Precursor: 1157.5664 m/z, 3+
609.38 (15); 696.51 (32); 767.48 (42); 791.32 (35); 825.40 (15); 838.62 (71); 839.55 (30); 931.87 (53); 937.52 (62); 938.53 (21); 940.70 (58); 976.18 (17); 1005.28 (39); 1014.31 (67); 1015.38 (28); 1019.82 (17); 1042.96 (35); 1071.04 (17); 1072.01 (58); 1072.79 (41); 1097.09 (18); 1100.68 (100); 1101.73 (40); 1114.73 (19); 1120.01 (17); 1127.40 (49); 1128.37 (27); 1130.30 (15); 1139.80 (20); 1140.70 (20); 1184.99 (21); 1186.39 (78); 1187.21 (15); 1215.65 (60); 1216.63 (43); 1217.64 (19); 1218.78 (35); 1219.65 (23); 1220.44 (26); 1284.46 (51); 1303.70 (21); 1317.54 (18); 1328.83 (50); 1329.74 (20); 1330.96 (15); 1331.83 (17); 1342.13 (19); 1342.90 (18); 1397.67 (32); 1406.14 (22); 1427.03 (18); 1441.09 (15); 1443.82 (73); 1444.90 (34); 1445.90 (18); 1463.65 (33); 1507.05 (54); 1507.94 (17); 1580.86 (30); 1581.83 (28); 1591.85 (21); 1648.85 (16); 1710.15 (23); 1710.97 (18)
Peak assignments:
ion	m/z
y5	609.38
y6 +S	696.51
y7 +A	767.48
y8 +A	838.62
y9 +V	937.52
y10 +Y	1100.68
y11 +D	1215.65
y12 +I	1328.83
y13 +D	1443.82
y14 +H	1580.86
y17^2 +GIE	940.70
y18^2 +F	1014.31
y20^2 +LL	1127.40
y21^2 +D	1184.99
y22^2 +A	1220.44
y23^2 +K	1284.46
y24^2 +D	1342.13
y25^2 +Q	1406.14
y26^2 +D	1463.65
y26^3	976.18
y27^2 +S	1507.05
y28^3 +L	1042.96
y29^3 +Y	1097.09
b12	1331.83
b14 +LF	1591.85
b15^2 +G	825.40
b19^2	1072.01
b21^2 +ID	1186.39
b23^2 +YV	1317.54
a12	1303.70
b21^3 or y14^2	791.32
y27^3 or y18-H2O^2	1005.28
b15 or b30^2	1648.85
y8 M+1	839.55
y9 M+1	938.53
y10 M+1	1101.73
y11 M+1	1216.63
y12 M+1	1329.74
y13 M+1	1444.90
y14 M+1	1581.83
Leading candidate: (pyro)-QAYLSDQDKADLLFGIEHDIDYVAASFVSTR - very strong, 99%
Modified residues: cyclisation to pyroglutamate on the N-terminus; Calculated mass: 3469.6678 Da; Mass error: +2.8 ppm; Cleavages seen: 24 of 30; Organism: Butyrivibrio fibrisolvens; Measured neutral mass: 3469.677 Da; Order not shown by the fragments: Q1-A2, I16-E17, F27-R31

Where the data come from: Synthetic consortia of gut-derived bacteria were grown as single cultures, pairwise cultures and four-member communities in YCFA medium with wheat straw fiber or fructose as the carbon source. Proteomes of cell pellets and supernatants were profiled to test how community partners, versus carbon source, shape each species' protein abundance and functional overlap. Recorded for this sample: medium: YCFA medium. Digestion enzyme: trypsin. The fragmentation method was CID. The fragment scans are low resolution (about ±0.5 m/z).